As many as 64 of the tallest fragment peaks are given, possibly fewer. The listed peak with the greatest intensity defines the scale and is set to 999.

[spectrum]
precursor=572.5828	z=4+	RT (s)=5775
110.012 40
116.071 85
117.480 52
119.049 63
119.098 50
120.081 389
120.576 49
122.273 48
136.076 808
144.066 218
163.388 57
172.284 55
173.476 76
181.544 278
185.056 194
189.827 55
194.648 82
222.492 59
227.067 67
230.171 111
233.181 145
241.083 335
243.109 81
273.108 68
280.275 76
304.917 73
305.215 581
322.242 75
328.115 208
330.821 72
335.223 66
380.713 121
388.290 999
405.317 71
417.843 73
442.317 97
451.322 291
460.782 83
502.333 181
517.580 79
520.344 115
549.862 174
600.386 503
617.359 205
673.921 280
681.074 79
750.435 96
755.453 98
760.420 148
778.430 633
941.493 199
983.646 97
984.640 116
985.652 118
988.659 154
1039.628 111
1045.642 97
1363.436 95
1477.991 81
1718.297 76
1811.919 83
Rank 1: [Acetyl]-TDSK[TMTpro]YFTTNK[TMTpro]K[TMTpro]
Estimated probability: 99%
Molecular formula: C85[13C]21H170N18[15N]6O30; Theoretical neutral mass: 2286.3041 Da; Explained intensity: 55%; Bond coverage: 7 of 10; Taxon: Mus musculus; Measured neutral mass: 2286.302 Da
Annotation: 116.071 a1 | 120.081 immonium F | 136.076 immonium Y | 144.066 b1 | 241.083 b2-H2O | 305.215 whole tag | 328.115 b3-H2O | 380.713 b4-H2O++ | 442.317 y2++ | 451.322 y1 | 502.333 SK[TMTpro]-H2O internal | 520.344 SK[TMTpro] internal | 549.862 y4++ | 600.386 y5++ | 673.921 y6++ | 750.435 a4 | 755.453 y7++ | 760.420 b4-H2O | 778.430 b4 | 941.493 b5

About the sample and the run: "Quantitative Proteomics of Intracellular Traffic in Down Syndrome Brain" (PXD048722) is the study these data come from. Species sampled: Mus musculus. Experimental condition: strain: Ts65Dn x B6C3F1 offspring; material: cerebral cortex synaptic fraction; extract: Triton-insoluble synaptic fraction. Proteins were subjected to digestion with trypsin. Instrument: Orbitrap Fusion.